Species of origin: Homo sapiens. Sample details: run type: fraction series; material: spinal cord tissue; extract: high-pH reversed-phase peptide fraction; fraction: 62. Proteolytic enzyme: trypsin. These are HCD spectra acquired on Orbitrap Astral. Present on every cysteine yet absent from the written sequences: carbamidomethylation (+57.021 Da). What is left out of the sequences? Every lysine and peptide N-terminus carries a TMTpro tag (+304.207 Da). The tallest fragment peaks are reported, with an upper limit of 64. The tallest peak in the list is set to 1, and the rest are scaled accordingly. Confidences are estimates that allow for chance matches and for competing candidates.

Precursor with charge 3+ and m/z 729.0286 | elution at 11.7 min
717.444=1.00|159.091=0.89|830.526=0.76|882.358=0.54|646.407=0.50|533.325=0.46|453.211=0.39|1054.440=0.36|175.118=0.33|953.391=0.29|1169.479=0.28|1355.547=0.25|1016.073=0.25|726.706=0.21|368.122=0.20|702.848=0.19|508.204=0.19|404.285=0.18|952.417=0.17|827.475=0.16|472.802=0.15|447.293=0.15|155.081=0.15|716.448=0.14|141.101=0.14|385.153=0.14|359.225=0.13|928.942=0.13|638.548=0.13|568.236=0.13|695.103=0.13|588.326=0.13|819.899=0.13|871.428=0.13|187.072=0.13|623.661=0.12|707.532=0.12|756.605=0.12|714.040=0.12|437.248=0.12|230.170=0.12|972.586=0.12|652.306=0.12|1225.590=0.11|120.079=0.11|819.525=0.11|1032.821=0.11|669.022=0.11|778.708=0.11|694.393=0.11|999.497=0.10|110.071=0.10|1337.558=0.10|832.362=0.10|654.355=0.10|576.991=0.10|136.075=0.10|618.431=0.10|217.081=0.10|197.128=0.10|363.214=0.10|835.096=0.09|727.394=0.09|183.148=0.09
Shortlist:
1. VELALWDTAGQEDYDR	confident, 99%
Molecular formula: C90[13C]7H146N22[15N]2O33
Theoretical neutral mass: 2184.0660 Da
Bond coverage: 12 of 15
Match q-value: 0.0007
Termini: one end was not made by the enzyme
Stretches of unproven order: G10-E12, Y14-D15
Identified fragments:
b4: 717.444
immonium W: 159.091
b5: 830.526
y7: 882.358
b3: 646.407
b2: 533.325
y3: 453.211
y9: 1054.440
y1: 175.118
y8: 953.391
y10: 1169.479
y11: 1355.547
b1: 404.285
y4: 568.236
y11-H2O: 1337.558
immonium Y: 136.075
internal DT: 217.081